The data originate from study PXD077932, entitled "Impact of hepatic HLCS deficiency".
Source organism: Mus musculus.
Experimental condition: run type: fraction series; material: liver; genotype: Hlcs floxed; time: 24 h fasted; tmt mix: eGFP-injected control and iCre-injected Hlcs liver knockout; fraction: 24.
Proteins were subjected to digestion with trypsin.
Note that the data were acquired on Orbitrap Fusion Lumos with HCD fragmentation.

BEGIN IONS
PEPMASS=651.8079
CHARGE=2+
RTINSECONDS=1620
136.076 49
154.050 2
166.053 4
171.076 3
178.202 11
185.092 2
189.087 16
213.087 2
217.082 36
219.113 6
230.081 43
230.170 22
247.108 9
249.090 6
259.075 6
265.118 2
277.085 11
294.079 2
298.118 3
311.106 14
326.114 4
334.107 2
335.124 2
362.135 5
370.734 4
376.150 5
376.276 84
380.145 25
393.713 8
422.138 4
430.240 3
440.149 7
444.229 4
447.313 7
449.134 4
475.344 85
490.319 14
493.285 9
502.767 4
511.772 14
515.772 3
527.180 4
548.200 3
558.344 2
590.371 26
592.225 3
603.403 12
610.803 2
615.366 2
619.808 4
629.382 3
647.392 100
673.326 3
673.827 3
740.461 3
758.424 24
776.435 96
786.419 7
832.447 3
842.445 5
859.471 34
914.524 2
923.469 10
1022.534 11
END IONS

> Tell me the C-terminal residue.
Residue: lysine (K).

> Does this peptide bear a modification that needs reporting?
Yes, record oxidation on M4 and a TMT 6/10/11-plex tag on K9.

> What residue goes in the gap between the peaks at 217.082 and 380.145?
It works out to 163.063, which fits tyrosine (Y) (residue mass 163.063).

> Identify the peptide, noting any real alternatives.
SEYM[Oxidation]EGDVK[TMT6plex]
Confidence in the match: very strong
Alternatives: none close

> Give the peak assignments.
647.392 y4, 776.435 y5, 475.344 y2, 376.276 y1, 136.076 immonium Y, 217.082 b2, 859.471 y6-CH4SO, 590.371 y3, 380.145 b3, 758.424 y5-H2O, 230.170 whole tag, 189.087 a2, 311.106 int YM[Oxidation], 277.085 int M[Oxidation]E, 1022.534 y7-CH4SO, 923.469 y6, 440.149 int EYM[Oxidation], 259.075 int M[Oxidation]E-H2O, 249.090 int M[Oxidation]E-CO, 362.135 b3-H2O, 422.138 int EYM[Oxidation]-H2O, 449.134 int M[Oxidation]EGD, 527.180 b4, 619.808 p-CH4SO(2+), 592.225 b5-CH4SO, 629.382 y4-H2O, 334.107 int M[Oxidation]EG